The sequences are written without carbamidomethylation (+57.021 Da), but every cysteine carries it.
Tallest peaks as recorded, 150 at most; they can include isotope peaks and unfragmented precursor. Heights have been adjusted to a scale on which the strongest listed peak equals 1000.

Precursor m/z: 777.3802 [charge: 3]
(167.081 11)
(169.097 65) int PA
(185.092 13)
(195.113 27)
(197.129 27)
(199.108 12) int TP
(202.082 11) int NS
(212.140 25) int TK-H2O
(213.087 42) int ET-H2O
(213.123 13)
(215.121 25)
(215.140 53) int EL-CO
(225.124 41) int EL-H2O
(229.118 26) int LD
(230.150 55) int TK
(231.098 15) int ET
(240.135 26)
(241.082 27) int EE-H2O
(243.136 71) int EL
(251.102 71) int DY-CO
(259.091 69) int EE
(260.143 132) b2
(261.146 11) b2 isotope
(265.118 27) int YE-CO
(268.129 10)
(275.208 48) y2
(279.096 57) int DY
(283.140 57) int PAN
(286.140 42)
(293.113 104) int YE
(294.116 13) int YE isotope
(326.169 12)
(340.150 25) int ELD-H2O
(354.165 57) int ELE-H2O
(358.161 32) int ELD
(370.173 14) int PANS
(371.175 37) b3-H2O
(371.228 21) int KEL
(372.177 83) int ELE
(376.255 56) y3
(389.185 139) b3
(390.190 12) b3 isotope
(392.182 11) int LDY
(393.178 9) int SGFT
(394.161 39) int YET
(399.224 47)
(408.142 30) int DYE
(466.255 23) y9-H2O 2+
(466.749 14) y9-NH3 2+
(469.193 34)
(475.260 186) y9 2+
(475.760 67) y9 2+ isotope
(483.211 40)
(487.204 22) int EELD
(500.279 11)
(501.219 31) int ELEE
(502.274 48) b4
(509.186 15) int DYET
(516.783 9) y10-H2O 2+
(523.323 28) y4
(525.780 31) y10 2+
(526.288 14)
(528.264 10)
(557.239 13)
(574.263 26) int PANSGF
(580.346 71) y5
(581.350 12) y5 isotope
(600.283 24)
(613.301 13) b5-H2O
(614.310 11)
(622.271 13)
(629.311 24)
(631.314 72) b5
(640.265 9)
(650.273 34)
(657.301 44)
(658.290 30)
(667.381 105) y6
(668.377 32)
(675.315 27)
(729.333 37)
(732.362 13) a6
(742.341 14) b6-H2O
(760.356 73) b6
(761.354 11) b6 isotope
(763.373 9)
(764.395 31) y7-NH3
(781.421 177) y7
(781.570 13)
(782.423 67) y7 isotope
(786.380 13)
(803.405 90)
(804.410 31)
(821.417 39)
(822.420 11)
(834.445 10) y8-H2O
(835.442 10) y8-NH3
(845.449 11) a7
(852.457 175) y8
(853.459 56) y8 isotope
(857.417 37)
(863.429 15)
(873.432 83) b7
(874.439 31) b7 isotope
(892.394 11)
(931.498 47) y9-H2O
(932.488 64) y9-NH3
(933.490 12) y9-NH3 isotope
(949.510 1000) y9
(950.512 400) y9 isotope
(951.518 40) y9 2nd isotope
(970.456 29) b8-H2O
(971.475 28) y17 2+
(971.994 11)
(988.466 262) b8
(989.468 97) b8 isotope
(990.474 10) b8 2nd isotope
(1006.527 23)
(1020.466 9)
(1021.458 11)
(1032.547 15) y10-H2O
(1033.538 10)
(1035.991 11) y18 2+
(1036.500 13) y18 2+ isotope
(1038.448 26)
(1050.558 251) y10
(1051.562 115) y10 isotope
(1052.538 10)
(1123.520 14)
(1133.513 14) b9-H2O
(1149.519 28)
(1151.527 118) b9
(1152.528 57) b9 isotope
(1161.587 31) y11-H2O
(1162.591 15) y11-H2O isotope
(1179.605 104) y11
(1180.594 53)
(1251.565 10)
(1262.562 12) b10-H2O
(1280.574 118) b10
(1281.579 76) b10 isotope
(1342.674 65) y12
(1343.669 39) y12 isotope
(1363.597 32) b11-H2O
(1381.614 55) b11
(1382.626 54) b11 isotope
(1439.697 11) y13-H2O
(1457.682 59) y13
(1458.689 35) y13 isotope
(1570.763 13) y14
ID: MKELEELDYETPANSGFTKK (prob. 0.99)
PTMs: none; Molecular formula: C102H160N24O36S; Calculated monoisotopic mass: 2329.1148 Da; Backbone bonds with an ion: 17 of 19; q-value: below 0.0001; Protein: 30S ribosomal protein S2 (rpsB, A0ACD4B1K3); Location: 114-133; Neutral mass: 2329.119 Da; Order not fixed by the main ion series: M1-K2

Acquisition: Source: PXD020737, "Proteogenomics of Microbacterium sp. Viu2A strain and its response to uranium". Species sampled: Microbacterium sp. Proteins were subjected to digestion with trypsin. Note that the instrument was Q Exactive HF.